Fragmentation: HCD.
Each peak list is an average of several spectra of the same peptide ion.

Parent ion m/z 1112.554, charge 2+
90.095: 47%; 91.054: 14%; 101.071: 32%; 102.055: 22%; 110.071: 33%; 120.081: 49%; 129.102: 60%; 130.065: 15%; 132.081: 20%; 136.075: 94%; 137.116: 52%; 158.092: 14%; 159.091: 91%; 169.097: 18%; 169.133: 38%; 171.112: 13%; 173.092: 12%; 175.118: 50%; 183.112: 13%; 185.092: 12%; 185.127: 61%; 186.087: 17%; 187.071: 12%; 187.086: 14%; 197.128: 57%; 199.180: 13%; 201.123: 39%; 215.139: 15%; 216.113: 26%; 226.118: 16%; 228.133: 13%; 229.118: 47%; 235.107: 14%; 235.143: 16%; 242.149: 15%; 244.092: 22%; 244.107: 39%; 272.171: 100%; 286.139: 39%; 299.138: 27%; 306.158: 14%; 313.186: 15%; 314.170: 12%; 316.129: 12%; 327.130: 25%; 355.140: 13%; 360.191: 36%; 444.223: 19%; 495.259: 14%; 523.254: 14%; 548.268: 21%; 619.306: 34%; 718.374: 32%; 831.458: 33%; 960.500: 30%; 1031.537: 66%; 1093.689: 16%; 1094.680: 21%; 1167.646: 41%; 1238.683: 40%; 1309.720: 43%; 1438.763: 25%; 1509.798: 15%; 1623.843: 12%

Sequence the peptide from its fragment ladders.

A neutral mass of 2223.093 Da follows from the precursor at m/z 1112.554 with charge 2+.

Stepping through the y ions from the C-terminus, beginning from water plus a proton (19.018):
y1 185.127: +166.109 = R(+10.01)
y2 314.170: +129.043 = E
y4 548.268: +234.098 = a mass that would fit A + Y, or F + S, or H + P
y5 619.306: +71.038 = A
y6 718.374: +99.068 = V
y7 831.458: +113.084 = L/I
y8 960.500: +129.042 = E
y9 1031.537: +71.037 = A
y10 1167.646: +136.109 = K(+8.01)
y11 1238.683: +71.037 = A
y12 1309.720: +71.037 = A
y13 1438.763: +129.043 = E
y14 1509.798: +71.035 = A
y15 1623.843: +114.045 = N
Between the last y ion and the whole peptide (MH+): 600.26 = an unresolved gap

Reading the b ions from the N-terminus, with a proton (1.007) as the start:
b2 229.118: +228.111 = a mass that would fit D + L/I, or E + V, or M + P
b3 286.139: +57.021 = G

From b 286.139, y 1623.843 and the neutral mass: 315.13 = a mass that would fit E + W

Putting the steps together: (228.111 Da)G(315.13 Da)NAEAAK(+8)AELVA(234.098 Da)ER(+10). This is not a full sequence. Mass does not tell L from I, so L stands for either.

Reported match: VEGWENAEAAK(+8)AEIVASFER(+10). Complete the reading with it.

- VE: calculated 228.111, observed 228.111
- WE: calculated 315.122, observed 315.13
- SF: calculated 234.100, observed 234.098
Its calculated mass is 2223.093 Da, and the precursor gives 2223.093.

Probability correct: 99%
Annotation: 185.13 [y(1)] | 314.17 [y(2)] | 548.27 [y(4)] | 619.31 [y(5)] | 718.37 [y(6)] | 831.46 [y(7)] | 960.50 [y(8)] | 1031.54 [y(9)] | 1167.65 [y(10)] | 1238.68 [y(11)] | 1309.72 [y(12)] | 1438.76 [y(13)] | 1509.80 [y(14)] | 1623.84 [y(15)] | 229.12 [b(2)] | 286.14 [b(3)] | 201.12 [a(2)] | 102.06 [immonium E] | 120.08 [immonium F] | 159.09 [immonium W]